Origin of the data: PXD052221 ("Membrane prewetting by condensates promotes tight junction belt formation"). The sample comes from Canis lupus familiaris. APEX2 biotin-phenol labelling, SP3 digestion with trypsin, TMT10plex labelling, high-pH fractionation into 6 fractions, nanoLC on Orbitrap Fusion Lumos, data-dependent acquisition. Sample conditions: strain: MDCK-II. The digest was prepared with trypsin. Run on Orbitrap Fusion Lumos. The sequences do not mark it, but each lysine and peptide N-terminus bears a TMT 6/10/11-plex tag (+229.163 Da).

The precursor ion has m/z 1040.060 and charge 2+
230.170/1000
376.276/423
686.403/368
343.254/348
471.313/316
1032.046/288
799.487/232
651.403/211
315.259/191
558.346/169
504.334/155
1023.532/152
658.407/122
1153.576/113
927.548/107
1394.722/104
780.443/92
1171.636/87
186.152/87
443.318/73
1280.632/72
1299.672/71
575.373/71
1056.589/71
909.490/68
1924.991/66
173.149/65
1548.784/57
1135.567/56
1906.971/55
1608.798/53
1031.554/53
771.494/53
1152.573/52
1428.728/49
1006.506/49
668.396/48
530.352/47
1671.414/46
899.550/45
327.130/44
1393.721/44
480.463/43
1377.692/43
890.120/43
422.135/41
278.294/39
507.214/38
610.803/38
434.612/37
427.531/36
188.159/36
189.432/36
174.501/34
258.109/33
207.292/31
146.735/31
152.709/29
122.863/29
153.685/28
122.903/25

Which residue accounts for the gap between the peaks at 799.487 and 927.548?
Difference 128.061, in line with glutamine (Q) (residue mass 128.059).

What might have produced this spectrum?
LQSQLQENEEFQK (0.99)

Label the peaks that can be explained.
whole tag (230.17), int(QE) (258.11), a1 (315.26), b1 (343.25), y1 (376.28), a2 (443.32), b2 (471.31), y2 (504.33), a3 (530.35), b3 (558.35), y3 (651.40), a4 (658.41), b4-H2O (668.40), b4 (686.40), a5 (771.49), y4 (780.44), b5 (799.49), a6 (899.55), y5 (909.49), b6 (927.55), y6-NH3 (1006.51), y6 (1023.53), p-NH3++ (1031.55), b7 (1056.59), y7 (1152.57), y8 (1280.63), b9 (1299.67), y9 (1393.72), b10 (1428.73), y11 (1608.80)

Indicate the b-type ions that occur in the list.
b1, b2, b3, b4, b5, b6, b7, b9 and b10.